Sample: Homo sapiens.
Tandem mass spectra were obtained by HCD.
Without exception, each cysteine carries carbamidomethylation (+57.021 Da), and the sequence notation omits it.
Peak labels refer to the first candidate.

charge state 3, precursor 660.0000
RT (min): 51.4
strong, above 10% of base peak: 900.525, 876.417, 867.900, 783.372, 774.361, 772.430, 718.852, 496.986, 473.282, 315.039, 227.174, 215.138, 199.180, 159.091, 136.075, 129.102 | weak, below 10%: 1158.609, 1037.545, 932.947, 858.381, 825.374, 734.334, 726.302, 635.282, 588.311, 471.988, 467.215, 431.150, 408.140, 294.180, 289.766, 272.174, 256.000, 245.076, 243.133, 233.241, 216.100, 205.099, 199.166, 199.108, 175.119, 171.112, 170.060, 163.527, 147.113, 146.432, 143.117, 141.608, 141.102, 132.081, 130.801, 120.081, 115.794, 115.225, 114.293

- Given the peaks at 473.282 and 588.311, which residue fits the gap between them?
  The gap is 115.029, which matches aspartate (D), residue mass 115.027.

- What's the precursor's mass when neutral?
  1976.978 Da = 3 × (m/z − 1.00728).

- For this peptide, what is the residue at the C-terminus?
  R (arginine).

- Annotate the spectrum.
  175.119 y1 +R, 473.282 y4 +QAV, 588.311 y5 +D, 772.430 y7 +LA, 900.525 y8 +K, 1158.609 y10 +EE, 718.852 y12^2 +DY, 783.372 y13^2 +E, 876.417 y14^2 +W, 932.947 y15^2 +L, 227.174 b2 +LL, 774.361 y13-H2O^2, 867.900 y14-NH3^2, 199.180 a2, 143.117 int. AV-CO, 171.112 int. AV, 245.076 int. ED, 408.140 int. EDY, 136.075 imm(Y), 159.091 imm(W)

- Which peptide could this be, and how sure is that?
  {"LLWEDYEEKLADQAVR": 0.99}